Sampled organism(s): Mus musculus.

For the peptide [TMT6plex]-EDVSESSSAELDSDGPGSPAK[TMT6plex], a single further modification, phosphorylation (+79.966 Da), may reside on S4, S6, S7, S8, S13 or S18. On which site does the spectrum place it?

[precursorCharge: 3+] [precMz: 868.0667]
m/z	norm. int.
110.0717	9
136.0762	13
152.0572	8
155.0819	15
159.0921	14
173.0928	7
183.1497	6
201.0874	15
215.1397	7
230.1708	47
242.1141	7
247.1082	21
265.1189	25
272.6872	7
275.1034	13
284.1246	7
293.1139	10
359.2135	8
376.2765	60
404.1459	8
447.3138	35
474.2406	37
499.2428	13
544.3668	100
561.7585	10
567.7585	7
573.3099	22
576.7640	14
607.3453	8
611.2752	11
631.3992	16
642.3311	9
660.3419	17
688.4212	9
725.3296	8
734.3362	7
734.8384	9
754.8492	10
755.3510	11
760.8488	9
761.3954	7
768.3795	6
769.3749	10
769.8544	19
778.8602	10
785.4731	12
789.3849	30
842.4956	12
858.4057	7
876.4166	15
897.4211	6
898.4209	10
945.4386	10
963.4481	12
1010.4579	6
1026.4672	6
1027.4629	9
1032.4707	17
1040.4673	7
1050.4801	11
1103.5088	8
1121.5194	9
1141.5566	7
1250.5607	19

Ion evidence (b8 at 1050.4801, b9 at 1121.5194 and b10 at 1250.5607) fits S13, not S8. Fits S13, not S18: y4 at 631.3992, y6 at 785.4731 and y7 at 842.4956. The assignment to S13 agrees with b8 at 1050.4801, b9 at 1121.5194 and b10 at 1250.5607, while the assignment to S7 does not. [TMT6plex]-EDVSESSSAELDS[Phospho]DGPGSPAK[TMT6plex], modified at S13.

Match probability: 99%
What each peak is: 155.0819 internal GP, 173.0928 internal AE-CO, 201.0874 internal AE, 230.1708 cleaved tag, 242.1141 internal PGS, 272.6872 y3++, 359.2135 b1, 376.2765 y1, 447.3138 y2, 474.2406 b2, 544.3668 y3, 573.3099 b3, 611.2752 y10-H2O++, 631.3992 y4, 642.3311 b4-H2O, 660.3419 b4, 688.4212 y5, 761.3954 a5, 785.4731 y6, 789.3849 b5, 842.4956 y7, 858.4057 b6-H2O, 876.4166 b6, 945.4386 b7-H2O, 963.4481 b7, 1032.4707 b8-H2O, 1050.4801 b8, 1103.5088 b9-H2O, 1121.5194 b9, 1250.5607 b10